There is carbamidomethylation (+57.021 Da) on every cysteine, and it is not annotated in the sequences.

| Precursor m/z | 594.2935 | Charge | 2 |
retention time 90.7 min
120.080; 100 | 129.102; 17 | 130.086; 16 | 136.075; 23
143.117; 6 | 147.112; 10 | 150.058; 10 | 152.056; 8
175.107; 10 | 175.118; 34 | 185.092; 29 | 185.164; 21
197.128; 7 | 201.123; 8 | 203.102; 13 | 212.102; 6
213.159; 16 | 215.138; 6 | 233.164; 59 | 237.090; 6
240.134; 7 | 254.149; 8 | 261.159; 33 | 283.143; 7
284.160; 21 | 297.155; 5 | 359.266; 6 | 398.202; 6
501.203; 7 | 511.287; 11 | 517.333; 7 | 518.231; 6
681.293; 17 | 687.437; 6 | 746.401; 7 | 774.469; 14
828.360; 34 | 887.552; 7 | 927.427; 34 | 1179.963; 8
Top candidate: FLVFYNNDR (99%)
Mods: none
Formula: C56H78N14O15
Monoisotopic mass: 1186.5771 Da
Backbone bonds with an ion: 5 of 8
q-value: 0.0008
Source protein: WD repeat- and FYVE domain-containing protein 4 (WDFY4, Q6ZS81)
Measured neutral mass: 1186.572 Da
Residues whose order the peaks leave open: F1-L2, N6-D8
Annotated peaks: immonium F = 120.080, a2 = 233.164, y1 = 175.118, y6 = 828.360, y7 = 927.427, b2 = 261.159, immonium Y = 136.075, int. LV-CO = 185.164, y5 = 681.293, int. LV = 213.159, y4-NH3 = 501.203, y4 = 518.231
Probable second peptide in the scan: TTVISAVGTIVK (2+), giving y1 = 147.112, b2 = 203.102, y3 = 359.266, y5 = 517.333, y7 = 687.437, y8 = 774.469, y9 = 887.552

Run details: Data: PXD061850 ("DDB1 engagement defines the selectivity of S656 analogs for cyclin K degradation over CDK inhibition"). Sampled organism(s): Homo sapiens. The study characterises S656, a molecular glue degrader that drives CRL4-dependent degradation of cyclin K, found in a phenotypic screen of primary acute myeloid leukemia specimens. Whole-proteome mass spectrometry compared OCI-AML5 cells treated for 5 hours with 8 µM S656 or DMSO vehicle in biological triplicate. Proteolytic enzyme: trypsin. The peptide ions were fragmented by HCD; the mass spectrometer was Q Exactive HF.